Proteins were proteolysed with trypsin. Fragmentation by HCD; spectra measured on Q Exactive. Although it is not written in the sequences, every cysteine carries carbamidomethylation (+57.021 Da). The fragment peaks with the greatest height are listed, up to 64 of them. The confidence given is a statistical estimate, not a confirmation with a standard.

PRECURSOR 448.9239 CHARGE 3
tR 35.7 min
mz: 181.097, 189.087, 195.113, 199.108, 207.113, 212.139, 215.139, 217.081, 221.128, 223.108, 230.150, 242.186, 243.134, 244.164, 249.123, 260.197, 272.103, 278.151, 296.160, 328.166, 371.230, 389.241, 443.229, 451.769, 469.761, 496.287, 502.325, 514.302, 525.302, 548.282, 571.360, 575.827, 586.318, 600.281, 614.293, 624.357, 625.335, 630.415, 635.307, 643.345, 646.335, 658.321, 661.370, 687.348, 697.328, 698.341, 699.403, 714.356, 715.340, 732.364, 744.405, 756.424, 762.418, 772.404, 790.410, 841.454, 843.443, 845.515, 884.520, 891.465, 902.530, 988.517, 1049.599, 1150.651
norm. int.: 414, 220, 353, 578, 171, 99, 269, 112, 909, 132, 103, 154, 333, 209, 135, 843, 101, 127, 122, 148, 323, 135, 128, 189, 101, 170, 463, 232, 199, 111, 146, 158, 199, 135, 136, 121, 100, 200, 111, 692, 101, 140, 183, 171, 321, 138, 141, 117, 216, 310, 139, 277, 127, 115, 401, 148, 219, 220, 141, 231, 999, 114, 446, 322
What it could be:
1) PPTFGGGTKLEIK (0.99)
Modifications: none | Calculated monoisotopic mass: 1343.7449 Da | Mass error: +3.7 ppm | Bond coverage: 10 of 12 | Stretches of unproven order: I12-K13
Ion assignments:
- 181.10: int. PT-H2O
- 195.11: b2
- 199.11: int. PT
- 212.14: int. TK-H2O
- 215.14: int. LE-CO
- 221.13: int. TF-CO
- 230.15: int. TK
- 242.19: y2-H2O
- 243.13: int. LE
- 249.12: int. TF
- 260.20: y2
- 278.15: b3-H2O
- 296.16: b3
- 371.23: y3-H2O
- 389.24: y3
- 443.23: b4
- 451.77: y9(2+)
- 469.76: b10-H2O(2+)
- 502.33: y4
- 525.30: y10(2+)
- 575.83: y11(2+)
- 614.29: b7
- 624.36: y12(2+)
- 630.42: y5
- 687.35: a8
- 697.33: b8-H2O
- 715.34: b8
- 843.44: b9
- 845.52: y8
- 884.52: y9-H2O
- 902.53: y9
- 1049.60: y10
- 1150.65: y11